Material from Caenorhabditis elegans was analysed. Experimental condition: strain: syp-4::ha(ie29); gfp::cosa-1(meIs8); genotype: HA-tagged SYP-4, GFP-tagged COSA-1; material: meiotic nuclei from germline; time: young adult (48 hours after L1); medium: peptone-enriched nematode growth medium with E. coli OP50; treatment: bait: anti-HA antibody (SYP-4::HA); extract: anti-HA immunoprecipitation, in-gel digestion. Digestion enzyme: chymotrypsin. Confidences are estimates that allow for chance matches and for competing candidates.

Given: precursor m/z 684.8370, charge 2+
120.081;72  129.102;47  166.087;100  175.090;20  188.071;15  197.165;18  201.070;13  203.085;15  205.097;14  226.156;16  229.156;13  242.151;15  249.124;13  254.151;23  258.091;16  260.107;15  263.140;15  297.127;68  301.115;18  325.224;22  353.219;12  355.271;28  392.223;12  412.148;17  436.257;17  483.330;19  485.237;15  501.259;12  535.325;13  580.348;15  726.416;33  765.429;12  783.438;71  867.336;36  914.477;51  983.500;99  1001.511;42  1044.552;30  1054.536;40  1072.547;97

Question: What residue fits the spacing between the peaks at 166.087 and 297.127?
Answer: It works out to 131.040, which fits methionine (M) (residue mass 131.040).

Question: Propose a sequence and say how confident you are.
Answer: KIIQNEGMSAMF [99%]

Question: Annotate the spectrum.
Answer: 120.081 immonium F | 166.087 y1 | 175.090 int AM-CO | 203.085 int AM | 242.151 int IQ | 297.127 y2 | 301.115 int NEG | 355.271 b3 | 392.223 b7^2+ | 483.330 b4 | 485.237 int IQNE | 501.259 b9^2+ | 580.348 b5-NH3 | 726.416 b6 | 765.429 b7-H2O | 783.438 b7 | 914.477 b8 | 983.500 b9-H2O | 1001.511 b9 | 1044.552 a10 | 1054.536 b10-H2O | 1072.547 b10

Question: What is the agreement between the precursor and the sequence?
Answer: Calculated m/z: 684.8361; error: +1.2 ppm.